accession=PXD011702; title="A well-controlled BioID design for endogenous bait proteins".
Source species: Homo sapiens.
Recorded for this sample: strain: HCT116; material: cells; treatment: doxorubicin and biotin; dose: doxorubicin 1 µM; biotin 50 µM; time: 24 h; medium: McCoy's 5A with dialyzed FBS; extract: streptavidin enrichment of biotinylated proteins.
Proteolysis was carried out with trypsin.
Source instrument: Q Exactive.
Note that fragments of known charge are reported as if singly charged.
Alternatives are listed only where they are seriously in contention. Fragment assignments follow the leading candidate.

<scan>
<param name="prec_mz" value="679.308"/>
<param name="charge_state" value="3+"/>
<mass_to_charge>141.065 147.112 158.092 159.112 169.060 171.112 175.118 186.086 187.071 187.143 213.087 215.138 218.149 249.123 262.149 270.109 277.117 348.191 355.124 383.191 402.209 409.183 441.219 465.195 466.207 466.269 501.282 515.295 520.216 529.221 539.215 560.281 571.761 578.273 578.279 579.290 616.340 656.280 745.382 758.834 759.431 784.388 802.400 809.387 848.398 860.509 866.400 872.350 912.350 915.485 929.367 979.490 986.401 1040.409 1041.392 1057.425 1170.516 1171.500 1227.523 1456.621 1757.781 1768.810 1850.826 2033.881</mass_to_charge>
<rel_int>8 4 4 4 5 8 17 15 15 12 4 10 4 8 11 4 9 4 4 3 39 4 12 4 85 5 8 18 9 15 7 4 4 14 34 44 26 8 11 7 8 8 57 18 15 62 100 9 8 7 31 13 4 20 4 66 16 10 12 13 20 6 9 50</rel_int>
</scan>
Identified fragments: y1 = 175.12, y2 = 262.15, y3 = 409.18, y4 = 466.21, y5 = 579.29, y7 = 809.39, y8 = 866.40, y9 = 979.49, y17 = 1850.83, b2 = 186.09, b6 = 656.28, b9 = 929.37, b9^2+ = 465.20, b10 = 1057.43, b10^2+ = 529.22, b11 = 1170.52, b12 = 1227.52, y4-64 = 402.21, y5-64 = 515.30, y6-64 = 616.34, y7-64 = 745.38, y8-64 = 802.40, y8-18 = 848.40, y9-64 = 915.49, b2-17 = 169.06, b4-17 = 355.12, b9-17 = 912.35, b10-17 = 1040.41, b10-18^2+ = 520.22, a2 = 158.09, int LG = 171.11, int GE = 187.07, int TL-28 = 187.14, int TL = 215.14, int EF-28 = 249.12, int EF = 277.12
Match: ANGEFHSGEQLGETLGM(+15.99)SR
Assignment confidence: very strong
Chemical formula: C83H130N26O32S
Theoretical neutral mass: 2034.9065 Da
Intensity explained: 70%
Backbone bonds with an ion: 11 of 18
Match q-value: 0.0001
Observed mass: 2034.902 Da
Stretches of unproven order: A1-N2, G3-H6, S7-E9, E13-T14